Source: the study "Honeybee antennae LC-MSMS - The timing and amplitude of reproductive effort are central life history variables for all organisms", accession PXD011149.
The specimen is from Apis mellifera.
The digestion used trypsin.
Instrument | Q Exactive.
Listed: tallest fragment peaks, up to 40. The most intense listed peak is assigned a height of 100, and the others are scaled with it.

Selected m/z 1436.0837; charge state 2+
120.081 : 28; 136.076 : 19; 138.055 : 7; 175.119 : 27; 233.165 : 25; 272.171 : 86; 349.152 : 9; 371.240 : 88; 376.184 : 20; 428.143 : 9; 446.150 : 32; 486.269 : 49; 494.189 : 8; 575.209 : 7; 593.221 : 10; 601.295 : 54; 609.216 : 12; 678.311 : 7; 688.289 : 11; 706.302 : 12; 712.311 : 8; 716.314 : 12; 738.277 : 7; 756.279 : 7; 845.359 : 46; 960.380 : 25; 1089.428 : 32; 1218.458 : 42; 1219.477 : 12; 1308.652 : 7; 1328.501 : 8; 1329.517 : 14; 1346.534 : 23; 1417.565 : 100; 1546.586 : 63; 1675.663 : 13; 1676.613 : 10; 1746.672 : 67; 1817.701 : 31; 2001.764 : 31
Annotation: 120.08 imm. F; 136.08 imm. Y; 175.12 y1; 233.17 a2; 272.17 y2; 349.15 internal YGQ; 371.24 y3; 376.18 b3; 486.27 y4; 601.30 y5; 678.31 a7; 688.29 b7-H2O; 706.30 b7; 716.31 y6; 845.36 y7; 960.38 y8; 1089.43 y9; 1218.46 y10; 1328.50 y11-H2O; 1329.52 y11-NH3; 1346.53 y11; 1417.57 y12; 1546.59 y13; 1675.66 y14; 1746.67 y15; 1817.70 y16
Potential peptides:
  FIDSDGAYGQAAEEAQEEDEDDDVPR	99%
PTMs: none | Calculated monoisotopic mass: 2870.1638 Da | Precursor mass error: -3.8 ppm | Explained intensity: 85% | Protein: Protein disulfide-isomerase (LOC551435, A0A7M7SQD3) | Species: Apis mellifera | Order taken from the database: F1-D3, S4-A7, Y8-Q10